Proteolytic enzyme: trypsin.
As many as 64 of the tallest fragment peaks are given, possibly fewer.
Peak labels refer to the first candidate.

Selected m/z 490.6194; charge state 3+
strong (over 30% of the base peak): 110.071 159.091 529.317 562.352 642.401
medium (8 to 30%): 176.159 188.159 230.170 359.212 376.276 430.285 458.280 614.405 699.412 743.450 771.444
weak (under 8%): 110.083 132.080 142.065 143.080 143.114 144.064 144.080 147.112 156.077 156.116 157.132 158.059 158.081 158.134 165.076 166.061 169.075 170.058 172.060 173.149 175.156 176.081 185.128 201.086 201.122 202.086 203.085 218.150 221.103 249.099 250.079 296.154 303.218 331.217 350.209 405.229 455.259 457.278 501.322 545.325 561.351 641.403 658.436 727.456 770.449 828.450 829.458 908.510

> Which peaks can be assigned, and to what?
376.276 y1 +K[TMT6plex], 562.352 y2 +W, 699.412 y3 +H, 350.209 y3(2+), 828.450 y4 +E, 359.212 b1 +[TMT6plex]-E, 458.280 b2 +V, 529.317 b3 +A, 642.401 b4 +L, 771.444 b5 +E, 908.510 b6 +H, 545.325 y2-NH3, 331.217 a1, 430.285 a2, 501.322 a3, 614.405 a4, 743.450 a5, 157.132 AL-CO internal, 185.128 AL internal, 110.071 imm H, 159.091 imm W, 230.170 tag ion

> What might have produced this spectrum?
[TMT6plex]-EVALEHWK[TMT6plex] [0.99]

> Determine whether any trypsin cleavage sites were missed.
None present.